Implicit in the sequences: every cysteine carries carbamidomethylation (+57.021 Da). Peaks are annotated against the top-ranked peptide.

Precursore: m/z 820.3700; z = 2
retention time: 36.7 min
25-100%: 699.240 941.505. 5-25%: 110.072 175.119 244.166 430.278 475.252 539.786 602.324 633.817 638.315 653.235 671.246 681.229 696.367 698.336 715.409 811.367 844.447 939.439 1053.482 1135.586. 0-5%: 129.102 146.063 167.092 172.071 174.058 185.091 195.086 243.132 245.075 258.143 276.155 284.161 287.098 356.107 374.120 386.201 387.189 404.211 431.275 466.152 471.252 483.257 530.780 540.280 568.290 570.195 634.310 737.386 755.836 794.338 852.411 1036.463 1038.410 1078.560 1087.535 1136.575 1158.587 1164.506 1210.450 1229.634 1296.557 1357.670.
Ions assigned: 175.119: y1 | 430.278: y4 | 602.324: y6 | 715.409: y7 | 844.447: y8 | 941.505: y9 | 471.252: y9++ | 1078.560: y10 | 539.786: y10++ | 1135.586: y11 | 568.290: y11++ | 633.817: y12++ | 698.336: y13++ | 245.075: b2 | 374.120: b3 | 699.240: b6 | 1038.410: b9 | 1210.450: b11 | 530.780: y10-H2O++ | 356.107: b3-H2O | 681.229: b6-H2O | 671.246: a6 | 811.367: precursor-H2O++ | 167.092: int GH-CO | 195.086: int GH | 243.132: int EI | 110.072: imm(H)
Proposed sequence: EDEMGHPEIGDAIAR (prob. 90%)
Chemical formula: C67H106N20O26S
Matched intensity: 64%
Protein: Farnesyl pyrophosphate synthase (FDPS, P14324)
Protein positions: 96-110
Protein's organism: Homo sapiens
Neutral mass: 1638.725 Da
Order taken from the database: E1-D2, G10-D11, A12-A14

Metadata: The sample material stems from Homo sapiens. These are HCD spectra.